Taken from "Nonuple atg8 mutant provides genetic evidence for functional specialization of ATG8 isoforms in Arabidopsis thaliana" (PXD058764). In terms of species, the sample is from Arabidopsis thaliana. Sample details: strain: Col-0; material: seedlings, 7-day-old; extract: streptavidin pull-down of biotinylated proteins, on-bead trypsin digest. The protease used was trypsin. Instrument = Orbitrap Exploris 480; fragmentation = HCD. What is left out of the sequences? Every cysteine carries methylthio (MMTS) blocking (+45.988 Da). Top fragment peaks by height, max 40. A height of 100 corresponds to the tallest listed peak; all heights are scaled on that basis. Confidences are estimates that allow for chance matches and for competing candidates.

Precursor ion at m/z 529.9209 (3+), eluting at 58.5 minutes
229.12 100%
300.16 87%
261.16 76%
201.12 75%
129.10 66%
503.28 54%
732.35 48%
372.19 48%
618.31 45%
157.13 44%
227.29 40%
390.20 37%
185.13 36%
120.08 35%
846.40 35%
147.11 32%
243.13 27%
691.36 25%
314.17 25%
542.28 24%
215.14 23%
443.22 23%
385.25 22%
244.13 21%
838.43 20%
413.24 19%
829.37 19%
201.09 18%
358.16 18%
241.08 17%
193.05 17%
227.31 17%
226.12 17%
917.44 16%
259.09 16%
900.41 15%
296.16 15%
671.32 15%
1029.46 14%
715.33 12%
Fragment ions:
m/z 129.10: y1-H2O
m/z 147.11: y1
m/z 157.13: internal AL-CO
m/z 185.13: internal AL
m/z 201.09: internal Q[+0.9840]A
m/z 201.12: a2
m/z 215.14: internal LE-CO
m/z 229.12: b2
m/z 241.08: internal EE-H2O
m/z 243.13: internal LE
m/z 244.13: y2-NH3
m/z 259.09: internal EE
m/z 261.16: y2
m/z 300.16: b3
m/z 314.17: internal Q[+0.9840]AL
m/z 358.16: internal DLE
m/z 372.19: y3-H2O
m/z 385.25: a4
m/z 390.20: y3
m/z 413.24: b4
m/z 443.22: internal Q[+0.9840]ALE
m/z 503.28: y4
m/z 542.28: b5
m/z 618.31: y5
m/z 671.32: b6
m/z 715.33: y6-NH3
m/z 732.35: y6
m/z 829.37: y7-NH3
m/z 846.40: y7
m/z 900.41: y8-NH3
m/z 917.44: y8
m/z 1029.46: y9-NH3
Peptide call: VQ[+0.9840]ALEEANNDLENK 98%
Explained intensity: 86%; Bonds covered: 12 of 13; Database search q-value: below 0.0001; Protein match: Keratin, type I cytoskeletal 9 (KRT9, P35527); Taxon: Homo sapiens; Order taken from the database: V1-Q2